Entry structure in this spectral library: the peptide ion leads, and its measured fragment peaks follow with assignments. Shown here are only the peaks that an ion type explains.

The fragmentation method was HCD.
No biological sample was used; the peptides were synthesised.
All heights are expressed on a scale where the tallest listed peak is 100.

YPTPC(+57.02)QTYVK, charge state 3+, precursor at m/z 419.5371
101.071: 9 immonium Q
129.102: 20 y1-H2O
130.086: 17 y1-NH3
133.043: 23 immonium C(cam)
136.076: 100 immonium Y
147.113: 37 y1
205.126: 7 y3^2
246.181: 29 y2
261.123: 35 b2
265.118: 13 TY internal
399.694: 9 y6^2
409.244: 38 y3
439.216: 11 y7-H2O^2
439.712: 12 y7-NH3^2
441.213: 6 b4-H2O
456.190: 8 PTPC(+57.02) internal
459.222: 23 b4
510.292: 68 y4
601.247: 16 b5-H2O
619.257: 9 b5
620.340: 14 y5-H2O
621.322: 38 y5-NH3
638.351: 21 y5
729.304: 8 b6-H2O
798.382: 7 y6
Probability correct: 98%